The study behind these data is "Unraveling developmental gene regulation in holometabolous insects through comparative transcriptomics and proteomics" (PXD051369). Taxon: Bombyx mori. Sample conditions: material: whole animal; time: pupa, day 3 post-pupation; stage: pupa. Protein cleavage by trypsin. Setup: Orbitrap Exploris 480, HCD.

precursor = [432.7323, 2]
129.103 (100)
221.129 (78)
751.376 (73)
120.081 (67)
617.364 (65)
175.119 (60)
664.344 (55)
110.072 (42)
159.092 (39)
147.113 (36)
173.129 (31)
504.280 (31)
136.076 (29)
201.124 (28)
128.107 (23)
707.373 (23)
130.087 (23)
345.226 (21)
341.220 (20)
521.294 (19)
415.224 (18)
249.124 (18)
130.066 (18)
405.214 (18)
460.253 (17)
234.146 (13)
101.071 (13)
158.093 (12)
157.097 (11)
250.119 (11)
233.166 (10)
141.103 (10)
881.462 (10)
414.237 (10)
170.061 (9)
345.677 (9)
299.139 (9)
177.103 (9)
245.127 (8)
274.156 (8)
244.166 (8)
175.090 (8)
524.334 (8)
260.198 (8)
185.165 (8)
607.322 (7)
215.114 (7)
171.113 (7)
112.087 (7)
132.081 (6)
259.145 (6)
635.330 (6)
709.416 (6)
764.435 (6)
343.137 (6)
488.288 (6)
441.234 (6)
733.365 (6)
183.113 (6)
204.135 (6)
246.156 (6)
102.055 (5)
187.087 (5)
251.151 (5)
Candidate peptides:
- LSGFDVAR (very high, 99%)
PTMs: none
Calculated mass: 863.4501 Da
Precursor error: -0.1 ppm
Measured neutral mass: 863.450 Da
Stretches of unproven order: none
Annotation:
129.103 (100) ?
221.129 (78) ?
751.376 (73) y_7+
120.081 (67) Imm-F
617.364 (65) ?
175.119 (60) y_1+
664.344 (55) y_6+
110.072 (42) ?
159.092 (39) ?
147.113 (36) ?
173.129 (31) a_2+
504.280 (31) ?
136.076 (29) ?
201.124 (28) b_2+
128.107 (23) ?
707.373 (23) ?
130.087 (23) ?
345.226 (21) y_3+
341.220 (20) ?
521.294 (19) ?
415.224 (18) ?
249.124 (18) ?
130.066 (18) ?
405.214 (18) b_4+
460.253 (17) y_4+
234.146 (13) ?
101.071 (13) ?
158.093 (12) y_1-NH3+
157.097 (11) ?
250.119 (11) ?
233.166 (10) ?
141.103 (10) ?
881.462 (10) ?
414.237 (10) ?
170.061 (9) ?
345.677 (9) ?
299.139 (9) ?
177.103 (9) ?
245.127 (8) ?
274.156 (8) ?
244.166 (8) ?
175.090 (8) ?
524.334 (8) ?
260.198 (8) ?
185.165 (8) ?
607.322 (7) y_5+
215.114 (7) ?
171.113 (7) ?
112.087 (7) Imm-R-NH3
132.081 (6) ?
259.145 (6) ?
635.330 (6) ?
709.416 (6) ?
764.435 (6) ?
343.137 (6) ?
488.288 (6) ?
441.234 (6) ?
733.365 (6) y_7-H2O+
183.113 (6) b_2-H2O+
204.135 (6) ?
246.156 (6) y_2+
102.055 (5) ?
187.087 (5) ?
251.151 (5) ?